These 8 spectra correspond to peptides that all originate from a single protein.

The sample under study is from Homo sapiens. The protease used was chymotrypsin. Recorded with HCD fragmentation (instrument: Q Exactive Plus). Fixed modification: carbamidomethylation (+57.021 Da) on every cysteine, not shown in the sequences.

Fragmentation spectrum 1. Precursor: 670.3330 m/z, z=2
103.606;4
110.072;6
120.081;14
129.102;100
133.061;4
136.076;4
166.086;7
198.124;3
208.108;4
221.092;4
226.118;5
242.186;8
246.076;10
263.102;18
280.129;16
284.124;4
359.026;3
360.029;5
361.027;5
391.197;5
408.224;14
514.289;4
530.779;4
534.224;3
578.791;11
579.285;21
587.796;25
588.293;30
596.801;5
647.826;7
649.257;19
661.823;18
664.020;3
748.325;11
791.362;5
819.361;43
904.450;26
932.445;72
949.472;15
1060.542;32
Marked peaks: y1+ = 166.09, y2+ = 280.13, y3+ = 408.22, y10++ = 596.80, b2+ = 263.10, b4+ = 534.22, b5+ = 649.26, b6+ = 748.33, b7+ = 819.36, b8+ = 932.45, b9+ = 1060.54, b9++ = 530.78, b10++ = 587.80, y3-NH3+ = 391.20, y10-NH3++ = 588.29, b10-H2O++ = 578.79, b10-NH3++ = 579.29, a7+ = 791.36, a8+ = 904.45, precursor-NH3++ = 661.82, LK internal = 242.19, imm F = 120.08
Peptide: FDRDDVALKNF 99%

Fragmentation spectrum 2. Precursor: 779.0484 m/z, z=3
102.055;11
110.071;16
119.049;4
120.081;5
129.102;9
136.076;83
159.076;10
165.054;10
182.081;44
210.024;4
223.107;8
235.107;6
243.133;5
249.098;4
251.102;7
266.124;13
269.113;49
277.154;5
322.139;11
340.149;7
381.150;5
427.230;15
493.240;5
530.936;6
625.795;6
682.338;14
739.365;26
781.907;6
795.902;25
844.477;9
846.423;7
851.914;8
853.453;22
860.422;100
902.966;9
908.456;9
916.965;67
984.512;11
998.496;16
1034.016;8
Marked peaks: y1+ = 182.08, y2+ = 269.11, y3+ = 340.15, b2+ = 266.12, b3+ = 381.15, b11++ = 625.80, b12++ = 682.34, b13++ = 739.37, b14++ = 795.90, b15++ = 860.42, b16++ = 916.97, b17++ = 998.50, b18++ = 1034.02, y2-H2O+ = 251.10, y3-H2O+ = 322.14, b2-NH3+ = 249.10, b15-NH3++ = 851.91, b16-NH3++ = 908.46, AS internal = 159.08, YA internal = 235.11, LE internal = 243.13, LY internal = 277.15, imm E = 102.06, imm H = 110.07, imm Y = 136.08
Peptide: HQDSEAAINRQINLELYASY 99%

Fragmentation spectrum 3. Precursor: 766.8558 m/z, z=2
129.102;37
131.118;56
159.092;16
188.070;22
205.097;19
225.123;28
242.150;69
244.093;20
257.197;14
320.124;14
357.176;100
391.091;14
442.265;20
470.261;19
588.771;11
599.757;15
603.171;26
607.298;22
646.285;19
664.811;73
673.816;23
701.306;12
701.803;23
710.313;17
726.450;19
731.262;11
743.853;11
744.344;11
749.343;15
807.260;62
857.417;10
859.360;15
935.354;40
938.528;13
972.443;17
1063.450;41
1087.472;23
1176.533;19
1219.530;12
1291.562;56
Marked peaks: y1+ = 205.10, y2+ = 320.12, y6+ = 807.26, y7+ = 935.35, y8+ = 1063.45, y9+ = 1176.53, y9++ = 588.77, y10+ = 1291.56, y10++ = 646.29, y11++ = 710.31, b2+ = 242.15, b3+ = 357.18, b4+ = 470.26, b6+ = 726.45, b8+ = 938.53, b10++ = 607.30, b11++ = 664.81, y11-H2O++ = 701.31, y11-NH3++ = 701.80, b2-NH3+ = 225.12, a4+ = 442.27, QD internal = 244.09, KK internal = 257.20, DCD internal = 391.09, PDCDD internal = 603.17, imm W = 159.09
Peptide: LQDIKKPDCDDW 99%

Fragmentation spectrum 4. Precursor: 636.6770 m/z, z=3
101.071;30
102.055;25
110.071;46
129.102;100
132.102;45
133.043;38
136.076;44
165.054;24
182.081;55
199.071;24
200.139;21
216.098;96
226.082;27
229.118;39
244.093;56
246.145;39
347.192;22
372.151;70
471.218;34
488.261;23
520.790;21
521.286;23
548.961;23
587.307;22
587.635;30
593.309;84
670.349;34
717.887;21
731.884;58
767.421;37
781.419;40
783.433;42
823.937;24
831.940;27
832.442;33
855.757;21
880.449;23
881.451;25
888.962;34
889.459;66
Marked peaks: y1+ = 132.10, y2+ = 246.15, y3+ = 347.19, b2+ = 244.09, b3+ = 372.15, b4+ = 471.22, b6+ = 670.35, b7+ = 783.43, b9++ = 520.79, b13++ = 731.88, b14++ = 781.42, b15++ = 831.94, b16++ = 888.96, y2-NH3+ = 229.12, b2-H2O+ = 226.08, b16-NH3++ = 880.45, a2+ = 216.10, KA internal = 200.14, imm Q = 101.07, imm E = 102.06, imm H = 110.07, b15++ isotope = 832.44, b16++ isotope = 889.46
Peptide: NEQVKAIKELGDHVTNL 99%

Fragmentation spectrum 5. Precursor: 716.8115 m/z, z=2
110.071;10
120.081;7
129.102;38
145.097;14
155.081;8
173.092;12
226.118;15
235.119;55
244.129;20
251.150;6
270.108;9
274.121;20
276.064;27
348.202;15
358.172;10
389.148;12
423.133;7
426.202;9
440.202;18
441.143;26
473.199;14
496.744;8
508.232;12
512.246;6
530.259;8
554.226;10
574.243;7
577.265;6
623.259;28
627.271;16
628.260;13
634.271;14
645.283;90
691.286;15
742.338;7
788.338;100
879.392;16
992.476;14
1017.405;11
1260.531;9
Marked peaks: y3+ = 441.14, y4+ = 554.23, y5+ = 691.29, y6+ = 788.34, y8+ = 1017.41, y10+ = 1260.53, b2+ = 173.09, b5+ = 530.26, b6+ = 645.28, b7+ = 742.34, b8+ = 879.39, b8++ = 440.20, b9+ = 992.48, b9++ = 496.74, b11++ = 634.27, y3-H2O+ = 423.13, b2-H2O+ = 155.08, b3-H2O+ = 270.11, b5-H2O+ = 512.25, b6-H2O+ = 627.27, b6-NH3+ = 628.26, a2+ = 145.10, PH internal = 235.12, DK internal = 244.13, HL internal = 251.15, LC internal = 274.12, CD internal = 276.06, PHL internal = 348.20, DKN internal = 358.17, LCD internal = 389.15, DKND internal = 473.20, PHLC internal = 508.23, PHLCD internal = 623.26, imm H = 110.07, imm F = 120.08
Peptide: ATDKNDPHLCDF 99%

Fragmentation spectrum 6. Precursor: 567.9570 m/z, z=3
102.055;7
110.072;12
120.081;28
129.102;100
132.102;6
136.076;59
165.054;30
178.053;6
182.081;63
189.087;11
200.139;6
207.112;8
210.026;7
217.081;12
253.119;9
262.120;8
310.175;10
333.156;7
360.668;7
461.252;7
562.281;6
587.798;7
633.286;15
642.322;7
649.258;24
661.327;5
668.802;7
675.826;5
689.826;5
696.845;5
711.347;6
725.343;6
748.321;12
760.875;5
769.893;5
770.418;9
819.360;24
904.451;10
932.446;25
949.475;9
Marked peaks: y1+ = 182.08, y2+ = 310.18, y5+ = 642.32, y6+ = 770.42, b5+ = 649.26, b6+ = 748.32, b7+ = 819.36, b8+ = 932.45, b10++ = 587.80, b11++ = 661.33, b12++ = 696.85, a8+ = 904.45, precursor-NH3+++ = 562.28, AK internal = 200.14, NF internal = 262.12, NFA internal = 333.16, KNFA internal = 461.25, imm F = 120.08, imm Y = 136.08
Peptide: FDRDDVALKNFAKY 99%

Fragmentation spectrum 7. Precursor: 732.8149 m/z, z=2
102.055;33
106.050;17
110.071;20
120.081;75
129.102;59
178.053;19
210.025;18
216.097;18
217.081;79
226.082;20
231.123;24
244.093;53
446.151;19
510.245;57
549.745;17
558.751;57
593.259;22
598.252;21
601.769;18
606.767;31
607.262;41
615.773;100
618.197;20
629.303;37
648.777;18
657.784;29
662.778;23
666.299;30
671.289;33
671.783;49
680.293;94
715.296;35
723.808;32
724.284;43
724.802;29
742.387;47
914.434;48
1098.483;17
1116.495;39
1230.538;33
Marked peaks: y1+ = 106.05, y11++ = 601.77, b5+ = 629.30, b6+ = 742.39, b8+ = 914.43, b10+ = 1116.50, b10++ = 558.75, b11+ = 1230.54, b11++ = 615.77, b12++ = 680.29, y2-H2O+ = 217.08, y4-H2O+ = 446.15, y11-NH3++ = 593.26, b4-H2O+ = 510.25, b10-H2O+ = 1098.48, b10-H2O++ = 549.75, b11-H2O++ = 606.77, b11-NH3++ = 607.26, b12-H2O++ = 671.29, b12-NH3++ = 671.78, precursor-H2O++ = 723.81, NE-CO internal = 216.10, NE-H2O internal = 226.08, NE internal = 244.09, imm E = 102.06, imm H = 110.07, imm F = 120.08
Peptide: FDKHTLGDSDNES 99%

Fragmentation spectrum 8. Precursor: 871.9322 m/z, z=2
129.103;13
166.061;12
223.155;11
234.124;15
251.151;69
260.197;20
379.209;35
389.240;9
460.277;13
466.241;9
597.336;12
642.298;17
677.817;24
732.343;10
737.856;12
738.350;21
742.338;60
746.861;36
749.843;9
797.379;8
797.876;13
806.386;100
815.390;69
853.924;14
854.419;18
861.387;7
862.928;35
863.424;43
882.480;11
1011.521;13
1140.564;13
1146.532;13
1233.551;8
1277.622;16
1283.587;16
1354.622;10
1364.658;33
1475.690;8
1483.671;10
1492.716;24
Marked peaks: y2+ = 260.20, y3+ = 389.24, y4+ = 460.28, y5+ = 597.34, y7+ = 882.48, y8+ = 1011.52, y9+ = 1140.56, y10+ = 1277.62, y11+ = 1364.66, y12+ = 1492.72, y12++ = 746.86, y13++ = 815.39, b2+ = 251.15, b3+ = 379.21, b4+ = 466.24, b6+ = 732.34, b7+ = 861.39, b9+ = 1146.53, b10+ = 1283.59, b10++ = 642.30, b11+ = 1354.62, b11++ = 677.82, b12+ = 1483.67, b12++ = 742.34, b13++ = 806.39, y12-NH3+ = 1475.69, y12-H2O++ = 737.86, y12-NH3++ = 738.35, b13-H2O++ = 797.38, b13-NH3++ = 797.88, a2+ = 223.16, precursor-H2O++ = 862.93, precursor-NH3++ = 863.42
Peptide: LHQSHEEREHAEKL 99%

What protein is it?
Ferritin heavy chain (FTH1, P02794).

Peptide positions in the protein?
HQDSEAAINRQINLELYASY (14-33), FDRDDVALKNF (42-52), FDRDDVALKNFAKY (42-55), LHQSHEEREHAEKL (57-70), LQDIKKPDCDDW (83-94), ATDKNDPHLCDF (122-133), NEQVKAIKELGDHVTNL (140-156), FDKHTLGDSDNES (171-183).

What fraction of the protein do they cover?
102 of its 183 residues (56%).